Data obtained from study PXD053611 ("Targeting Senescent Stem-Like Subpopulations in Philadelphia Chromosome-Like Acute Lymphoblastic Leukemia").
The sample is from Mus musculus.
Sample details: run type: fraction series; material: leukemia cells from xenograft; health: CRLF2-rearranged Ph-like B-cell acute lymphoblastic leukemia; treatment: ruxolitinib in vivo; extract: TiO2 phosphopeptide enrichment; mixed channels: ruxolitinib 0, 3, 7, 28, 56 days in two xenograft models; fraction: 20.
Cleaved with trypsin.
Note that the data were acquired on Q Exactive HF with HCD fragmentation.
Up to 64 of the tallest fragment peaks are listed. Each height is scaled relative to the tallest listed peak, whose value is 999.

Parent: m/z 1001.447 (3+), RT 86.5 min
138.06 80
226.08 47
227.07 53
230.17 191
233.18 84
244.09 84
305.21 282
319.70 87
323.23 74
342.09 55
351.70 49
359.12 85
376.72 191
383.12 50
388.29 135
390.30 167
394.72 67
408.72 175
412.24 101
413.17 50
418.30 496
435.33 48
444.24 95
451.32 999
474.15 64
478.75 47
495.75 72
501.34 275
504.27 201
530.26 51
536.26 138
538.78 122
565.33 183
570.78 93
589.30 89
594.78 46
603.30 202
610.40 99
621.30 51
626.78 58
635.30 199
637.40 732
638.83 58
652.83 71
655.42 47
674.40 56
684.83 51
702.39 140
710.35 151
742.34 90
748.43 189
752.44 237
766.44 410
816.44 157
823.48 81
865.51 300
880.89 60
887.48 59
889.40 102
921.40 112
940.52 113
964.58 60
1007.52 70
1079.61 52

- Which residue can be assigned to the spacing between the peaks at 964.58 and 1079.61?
  Observed difference: 115.03. Matching residue: aspartate (D). Residue mass: 115.03.

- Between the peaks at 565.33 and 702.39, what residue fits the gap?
  Gap: 137.06 | Match: histidine (H) | Residue mass: 137.06

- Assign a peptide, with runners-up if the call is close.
  (+304.21)-LM(+15.99)HDAS(+79.97)DS(+79.97)EVDQDDVVEWK(+304.21), 0.90

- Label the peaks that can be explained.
  internal-DQ (244.09) | intact tag (305.21) | b3 2+ (351.70) | internal-DQD (359.12) | a1 (390.30) | b1 (418.30) | y1 (451.32) | internal-DQDD (474.15) | b2-CH4SO (501.34) | b2 (565.33) | y2 (637.40) | a3 (674.40) | b3 (702.39) | y3-H2O (748.43) | y3 (766.44) | y4 (865.51) | y5 (964.58) | y6 (1079.61)

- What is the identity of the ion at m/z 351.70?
  It is b3 2+ at m/z 351.70: the first 3 residues (LMH), charge 2+.

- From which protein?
  Activity-dependent neuroprotector homeobox protein (Adnp, Q9Z103), residues 954 to 972.